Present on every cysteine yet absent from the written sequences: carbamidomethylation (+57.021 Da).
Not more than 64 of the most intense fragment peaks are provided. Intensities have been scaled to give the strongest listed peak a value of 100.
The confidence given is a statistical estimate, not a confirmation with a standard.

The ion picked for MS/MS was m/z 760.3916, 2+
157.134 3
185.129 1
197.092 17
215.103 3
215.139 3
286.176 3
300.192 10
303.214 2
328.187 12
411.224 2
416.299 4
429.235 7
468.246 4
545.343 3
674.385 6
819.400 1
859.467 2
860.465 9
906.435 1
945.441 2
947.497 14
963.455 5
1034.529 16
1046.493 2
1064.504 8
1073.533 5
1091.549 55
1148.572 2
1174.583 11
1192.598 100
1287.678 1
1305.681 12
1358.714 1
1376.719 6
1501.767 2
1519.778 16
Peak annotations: 303.214: y2 +RK | 416.299: y3 +L | 545.343: y4 +E | 674.385: y5 +E | 860.465: y6 +W | 947.497: y7 +S | 1034.529: y8 +S | 1091.549: y9 +G | 1192.598: y10 +T | 1305.681: y11 +I | 1376.719: y12 +A | 215.103: b2 +(+42.01)-TA | 328.187: b3 +I | 429.235: b4 +T | 1073.533: y9-18 | 1174.583: y10-18 | 1287.678: y11-18 | 1358.714: y12-18 | 197.092: b2-18 | 411.224: b4-18 | 468.246: b5-18 | 300.192: a3 | 1519.778: p | 157.134: int. AI-28 | 185.129: int. AI | 215.139: int. IT | 286.176: int. AIT
Plausible peptides:
* (+42.01)-TAITGSSWEELRK - almost certain, 99%
Bond coverage: 11 of 12; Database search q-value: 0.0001; Observed mass: 1518.769 Da; Stretches of unproven order: R12-K13

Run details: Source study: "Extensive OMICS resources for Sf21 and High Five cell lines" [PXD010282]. Species listed for the study: Spodoptera frugiperda and Trichoplusia ni. Experimental condition: strain: High Five; material: cells; extract: tryptic peptides, high pH reversed-phase prefractionated; method: MaxQuant Andromeda peak list, HCD FTMS. Digestion: trypsin. Fragment m/z values are singly charged equivalents where a charge could be assigned, and as recorded otherwise.